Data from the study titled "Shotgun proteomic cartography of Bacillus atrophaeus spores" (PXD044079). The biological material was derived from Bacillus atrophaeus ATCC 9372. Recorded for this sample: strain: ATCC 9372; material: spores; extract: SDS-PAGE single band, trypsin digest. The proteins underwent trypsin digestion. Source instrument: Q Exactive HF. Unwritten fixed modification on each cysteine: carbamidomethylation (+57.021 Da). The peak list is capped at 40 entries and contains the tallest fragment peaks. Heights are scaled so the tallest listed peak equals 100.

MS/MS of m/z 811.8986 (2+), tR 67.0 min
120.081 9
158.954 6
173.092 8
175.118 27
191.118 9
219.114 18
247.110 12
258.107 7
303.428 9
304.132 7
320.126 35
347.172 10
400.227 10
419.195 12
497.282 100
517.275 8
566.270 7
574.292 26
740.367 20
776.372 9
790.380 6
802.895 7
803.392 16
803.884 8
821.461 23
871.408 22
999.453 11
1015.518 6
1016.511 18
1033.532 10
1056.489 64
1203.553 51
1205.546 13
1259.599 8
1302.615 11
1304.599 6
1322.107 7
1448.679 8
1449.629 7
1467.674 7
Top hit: AFQENPDETIFRR
How sure: 0.99
PTMs: none
Molecular formula: C71H107N21O23
Error: -1.4 ppm
Matched intensity: 32%
Bond coverage: 7 of 12
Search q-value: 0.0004
Protein: Lysophospholipase (BATR1942_20770, A0ABN3ZIE5)
Residues: 90-102
Species: Bacillus atrophaeus
Annotated peaks: y1 at 175.118, y6 at 821.461, y8 at 1033.532, y8²⁺ at 517.275, y9²⁺ at 574.292, y12²⁺ at 776.372, b2 at 219.114, b3 at 347.172, b12 at 1448.679, y8-H2O at 1015.518, y8-NH3 at 1016.511, y10-NH3 at 1259.599, a2 at 191.118, precursor-H2O²⁺ at 802.895, precursor-NH3²⁺ at 803.392, F immonium at 120.081
Probable co-eluting peptide: TAM[Oxidation]VFGQMNEPPGAR, 2+, precursor 811.38. Ions: b2 at 173.092, b3 at 320.126, y4 at 400.227, b4 at 419.195, y5 at 497.282, y7 at 740.367, y8 at 871.408, y10 at 1056.489, y11 at 1203.553, y12 at 1302.615